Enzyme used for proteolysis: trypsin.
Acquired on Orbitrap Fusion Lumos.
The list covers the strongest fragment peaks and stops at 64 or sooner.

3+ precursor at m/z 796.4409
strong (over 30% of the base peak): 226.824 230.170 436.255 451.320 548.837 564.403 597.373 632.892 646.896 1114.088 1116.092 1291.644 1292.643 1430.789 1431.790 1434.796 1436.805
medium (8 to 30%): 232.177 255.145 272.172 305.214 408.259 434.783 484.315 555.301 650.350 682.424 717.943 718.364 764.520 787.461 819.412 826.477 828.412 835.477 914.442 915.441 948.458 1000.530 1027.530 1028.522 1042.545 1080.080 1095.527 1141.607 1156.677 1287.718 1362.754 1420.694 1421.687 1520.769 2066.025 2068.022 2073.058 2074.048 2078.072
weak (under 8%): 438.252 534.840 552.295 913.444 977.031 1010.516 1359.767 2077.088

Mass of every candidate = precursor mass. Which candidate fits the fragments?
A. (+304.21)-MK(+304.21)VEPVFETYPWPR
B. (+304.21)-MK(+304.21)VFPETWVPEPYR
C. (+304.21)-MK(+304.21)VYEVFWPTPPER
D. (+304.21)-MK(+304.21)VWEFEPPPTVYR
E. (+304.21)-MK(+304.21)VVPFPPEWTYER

A

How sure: 99%
What each peak is: y2-NH3 = 255.15 | y2 = 272.17 | whole tag = 305.21 | a1 = 408.26 | b2 2+ = 434.78 | b1 = 436.26 | b3 2+ = 484.32 | b4 2+ = 548.84 | y4 = 555.30 | b6 2+ = 646.90 | y5 = 718.36 | y6 = 819.41 | b9-H2O 2+ = 826.48 | b9 2+ = 835.48 | y7 = 948.46 | y8 = 1095.53 | y10 = 1291.64 | y10 isotope = 1292.64 | y11 = 1420.69 | y11 isotope = 1421.69